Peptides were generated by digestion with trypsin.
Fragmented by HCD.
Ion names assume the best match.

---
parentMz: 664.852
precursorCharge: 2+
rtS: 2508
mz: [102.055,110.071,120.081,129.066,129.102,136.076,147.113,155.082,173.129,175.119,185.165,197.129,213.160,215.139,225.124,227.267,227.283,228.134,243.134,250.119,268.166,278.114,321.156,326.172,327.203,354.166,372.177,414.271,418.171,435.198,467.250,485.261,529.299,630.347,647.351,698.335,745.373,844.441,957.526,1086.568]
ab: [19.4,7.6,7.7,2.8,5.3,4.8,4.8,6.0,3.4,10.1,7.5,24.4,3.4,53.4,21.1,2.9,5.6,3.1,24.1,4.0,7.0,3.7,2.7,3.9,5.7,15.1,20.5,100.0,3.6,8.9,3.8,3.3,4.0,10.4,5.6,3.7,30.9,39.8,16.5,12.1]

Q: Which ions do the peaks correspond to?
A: 102.055: a1+, 129.102: y1-H2O+, 147.113: y1+, 155.082: int(PG), 185.165: int(IV-CO), 213.160: int(IV), 215.139: a2+, 225.124: b2-H2O+, 243.134: b2+, 268.166: int(PGL), 354.166: b3-H2O+, 372.177: b3+, 414.271: y4+, 467.250: b4-H2O+, 485.261: b4+, 529.299: y5+, 630.347: y6+, 745.373: y7+, 844.441: y8+, 957.526: y9+, 1086.568: y10+

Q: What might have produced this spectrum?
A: ELEIVDTDPGLK (near certain)

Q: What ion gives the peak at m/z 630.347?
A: m/z 630.347, ion y6+, the last 6 residues (TDPGLK), charge 1+.